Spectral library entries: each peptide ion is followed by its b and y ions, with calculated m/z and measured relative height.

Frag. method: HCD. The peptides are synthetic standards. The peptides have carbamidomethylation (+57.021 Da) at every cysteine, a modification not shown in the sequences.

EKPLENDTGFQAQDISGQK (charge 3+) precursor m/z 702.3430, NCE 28
  147.113 130 [y1]
  258.145 50 [b2]
  332.193 143 [y3]
  419.225 307 [y4]
  423.719 53 [y8++]
  487.749 53 [y9++]
  532.309 165 [y5]
  561.283 46 [y10++]
  566.269 79 [b10++]
  597.324 48 [b5]
  630.299 67 [b11++]
  647.336 390 [y6]
  665.817 57 [b12++]
  711.367 54 [b6]
  775.394 521 [y7]
  787.360 64 [b14++]
  819.374 43 [y15++]
  826.394 75 [b7]
  846.432 1000 [y8]
  915.929 97 [b17++]
  924.442 179 [y17++]
  927.442 86 [b8]
  974.490 268 [y9]
  984.463 295 [b9]
  1131.532 238 [b10]

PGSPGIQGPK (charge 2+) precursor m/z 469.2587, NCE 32
  147.113 220 [y1]
  155.081 682 [b2]
  242.114 631 [b3]
  244.166 141 [y2]
  301.187 176 [y3]
  348.706 371 [y7++]
  392.222 96 [y8++]
  429.246 134 [y4]
  542.330 69 [y5]
  599.351 250 [y6]
  696.404 1000 [y7]
  783.436 385 [y8]
  840.457 836 [y9]

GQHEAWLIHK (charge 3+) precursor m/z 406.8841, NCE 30
  147.113 513 [y1]
  186.087 141 [b2]
  199.132 61 [y3++]
  255.674 119 [y4++]
  284.172 1000 [y2]
  323.146 133 [b3]
  355.156 109 [b6++]
  397.256 708 [y3]
  452.189 256 [b4]
  510.340 641 [y4]
  517.283 352 [y8++]
  523.226 545 [b5]
  536.770 55 [b9++]
  696.419 105 [y5]
  709.305 282 [b6]
  822.389 87 [b7]
  896.499 44 [y7]

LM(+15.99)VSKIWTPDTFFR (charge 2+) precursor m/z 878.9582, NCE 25
  175.119 76 [y1]
  261.127 337 [b2]
  322.187 24 [y2]
  360.195 229 [b3]
  447.227 182 [b4]
  469.256 27 [y3]
  570.303 335 [y4]
  575.322 203 [b5]
  655.848 54 [y10++]
  688.406 616 [b6]
  699.364 101 [y11++]
  748.898 231 [y12++]
  782.383 496 [y6]
  822.416 71 [y13++]
  874.486 239 [b7]
  883.431 497 [y7]
  975.533 172 [b8]
  1069.510 1000 [y8]
  1182.594 533 [y9]
  1187.613 105 [b10]
  1310.689 110 [y10]
  1397.721 150 [y11]
  1496.790 119 [y12]
  1582.797 18 [b13]

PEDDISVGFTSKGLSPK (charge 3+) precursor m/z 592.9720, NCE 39
  147.113 466 [y1]
  227.103 399 [b2]
  244.166 783 [y2]
  331.198 359 [y3]
  342.130 385 [b3]
  358.719 48 [y7++]
  409.243 101 [y8++]
  444.282 67 [y4]
  457.157 1000 [b4]
  482.777 49 [y9++]
  501.303 430 [y5]
  511.287 124 [y10++]
  560.822 47 [y11++]
  570.241 137 [b5]
  604.338 47 [y12++]
  629.398 158 [y6]
  657.273 186 [b6]
  716.430 252 [y7]
  817.478 275 [y8]
  964.546 152 [y9]
  1021.568 337 [y10]
  1120.636 71 [y11]
  1207.668 93 [y12]

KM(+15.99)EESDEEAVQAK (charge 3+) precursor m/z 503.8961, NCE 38
  147.113 203 [y1]
  218.150 578 [y2]
  223.142 25 [y4++]
  258.661 18 [y5++]
  267.615 11 [b4++]
  276.138 164 [b2]
  311.131 15 [b5++]
  346.208 498 [y3]
  368.645 9 [b6++]
  405.180 142 [b3]
  433.166 10 [b7++]
  445.277 688 [y4]
  497.687 7 [b8++]
  516.314 1000 [y5]
  533.206 4 [b9++]
  534.223 190 [b4]
  621.255 118 [b5]
  645.357 409 [y6]
  736.282 431 [b6]
  774.399 87 [y7]
  865.324 174 [b7]
  889.426 14 [y8]
  994.367 54 [b8]
  1065.404 22 [b9]

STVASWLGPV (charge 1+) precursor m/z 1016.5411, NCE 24
  215.139 110 [y2]
  272.160 117 [y3]
  288.155 24 [b3]
  359.193 92 [b4]
  385.245 136 [y4]
  446.225 109 [b5]
  571.324 352 [y5]
  632.304 628 [b6]
  658.356 271 [y6]
  729.393 145 [y7]
  745.388 1000 [b7]
  802.409 750 [b8]
  828.461 70 [y8]
  899.462 36 [b9]

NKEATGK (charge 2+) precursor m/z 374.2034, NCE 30
  147.113 341 [y1]
  204.134 391 [y2]
  243.145 116 [b2]
  305.182 386 [y3]
  317.182 329 [y6++]
  372.188 109 [b3]
  376.219 457 [y4]
  443.225 25 [b4]
  505.262 1000 [y5]
  544.273 16 [b5]
  601.294 42 [b6]
  633.357 279 [y6]

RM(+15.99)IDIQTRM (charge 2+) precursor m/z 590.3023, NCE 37
  150.058 86 [y1]
  266.631 15 [b4++]
  304.144 15 [b2]
  306.159 56 [y2]
  407.207 52 [y3]
  515.777 75 [b8++]
  532.255 266 [b4]
  535.266 67 [y4]
  645.339 111 [b5]
  648.350 1000 [y5]
  763.377 184 [y6]
  773.397 98 [b6]
  874.445 37 [b7]
  876.461 203 [y7]
  1030.546 42 [b8]

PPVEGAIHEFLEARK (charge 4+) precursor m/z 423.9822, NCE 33
  147.113 119 [y1]
  187.629 209 [y3++]
  195.113 29 [b2]
  252.150 21 [y4++]
  294.181 132 [b3]
  303.214 83 [y2]
  308.692 42 [y5++]
  343.854 125 [y8+++]
  374.251 665 [y3]
  381.549 14 [y9+++]
  382.227 39 [y6++]
  401.216 542 [b8++]
  423.224 124 [b4]
  424.235 132 [y11+++]
  446.748 32 [y7++]
  465.738 1000 [b9++]
  480.245 204 [b5]
  500.272 15 [y13+++]
  503.294 745 [y4]
  515.277 598 [y8++]
  516.272 116 [b14+++]
  532.623 85 [y14+++]
  539.272 280 [b10++]
  551.282 330 [b6]
  571.819 133 [y9++]
  595.814 26 [b11++]
  607.338 54 [y10++]
  616.378 267 [y5]
  635.849 253 [y11++]
  660.335 9 [b12++]
  664.366 317 [b7]
  700.370 404 [y12++]
  749.904 228 [y13++]
  763.446 411 [y6]
  801.425 41 [b8]
  892.489 409 [y7]
  930.468 24 [b9]
  1029.548 196 [y8]
  1142.632 19 [y9]
  1270.690 16 [y11]

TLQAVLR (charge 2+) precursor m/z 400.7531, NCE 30
  175.119 165 [y1]
  215.139 215 [b2]
  288.203 82 [y2]
  293.687 39 [y5++]
  343.198 31 [b3]
  350.229 32 [y6++]
  387.271 90 [y3]
  414.235 9 [b4]
  458.309 417 [y4]
  586.367 1000 [y5]
  699.451 33 [y6]